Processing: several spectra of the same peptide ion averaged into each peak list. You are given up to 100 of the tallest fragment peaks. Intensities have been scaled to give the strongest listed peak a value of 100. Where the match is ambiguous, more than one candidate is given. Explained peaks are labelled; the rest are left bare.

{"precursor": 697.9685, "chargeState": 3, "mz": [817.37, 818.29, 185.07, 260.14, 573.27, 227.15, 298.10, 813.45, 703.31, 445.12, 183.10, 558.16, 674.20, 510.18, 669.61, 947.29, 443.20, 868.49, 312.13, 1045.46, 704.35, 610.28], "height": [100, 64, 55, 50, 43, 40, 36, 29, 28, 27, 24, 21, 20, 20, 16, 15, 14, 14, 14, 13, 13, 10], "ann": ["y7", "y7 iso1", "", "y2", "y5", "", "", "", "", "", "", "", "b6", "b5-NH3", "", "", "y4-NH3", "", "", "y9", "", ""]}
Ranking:
* DNPEAM(ox)EEDEVDEIAEIK (0.90)
Mods: oxidation on M6; Chemical formula: C85H134N20O39S; Theoretical neutral mass: 2090.8838 Da; Backbone bonds with an ion: 5 of 17; Residues the ladder does not order: D1-M6, E7-D9, E10-V11, D12-E13, I14-E16, I17-K18

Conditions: This sample is of Zea mays origin. Fragmentation was done with HCD. Fragments were measured at unit resolution, so match them within 0.5 m/z.